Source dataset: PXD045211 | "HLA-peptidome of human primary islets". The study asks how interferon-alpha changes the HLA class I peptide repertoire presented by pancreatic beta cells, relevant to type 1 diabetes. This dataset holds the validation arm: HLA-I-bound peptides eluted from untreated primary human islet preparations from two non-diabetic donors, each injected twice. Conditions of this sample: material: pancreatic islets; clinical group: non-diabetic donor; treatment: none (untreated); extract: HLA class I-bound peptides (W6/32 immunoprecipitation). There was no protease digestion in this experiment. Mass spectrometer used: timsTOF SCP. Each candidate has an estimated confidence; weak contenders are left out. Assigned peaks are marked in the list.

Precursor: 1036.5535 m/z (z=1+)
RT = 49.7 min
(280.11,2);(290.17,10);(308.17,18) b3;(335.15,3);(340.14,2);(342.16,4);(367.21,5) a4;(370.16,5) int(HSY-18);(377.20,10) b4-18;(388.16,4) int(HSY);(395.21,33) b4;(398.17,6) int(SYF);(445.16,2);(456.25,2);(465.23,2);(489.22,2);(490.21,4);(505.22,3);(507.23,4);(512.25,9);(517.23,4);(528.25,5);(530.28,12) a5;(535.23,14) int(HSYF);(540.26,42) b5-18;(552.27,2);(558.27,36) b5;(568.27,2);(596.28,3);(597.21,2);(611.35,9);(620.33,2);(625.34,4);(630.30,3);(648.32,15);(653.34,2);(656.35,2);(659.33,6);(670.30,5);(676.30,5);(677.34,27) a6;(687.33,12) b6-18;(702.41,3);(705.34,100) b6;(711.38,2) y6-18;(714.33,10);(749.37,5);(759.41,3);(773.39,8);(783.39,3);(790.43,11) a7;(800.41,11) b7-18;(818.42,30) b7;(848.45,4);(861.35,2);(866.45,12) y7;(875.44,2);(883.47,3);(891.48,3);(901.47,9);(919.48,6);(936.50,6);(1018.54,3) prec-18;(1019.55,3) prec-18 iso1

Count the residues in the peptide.
Peptide length = 9 residues.

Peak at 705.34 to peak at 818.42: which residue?
Here the gap is 113.08, a match for leucine or isoleucine (L/I) with its residue mass of 113.08.

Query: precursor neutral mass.
In daltons, 1035.546, from (m/z − 1.00728) × 1.

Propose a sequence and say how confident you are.
GLHSYFITV (confidence 0.99)

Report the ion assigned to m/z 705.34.
The peak at m/z 705.34 is b6: the first 6 residues (GLHSYF), charge 1+.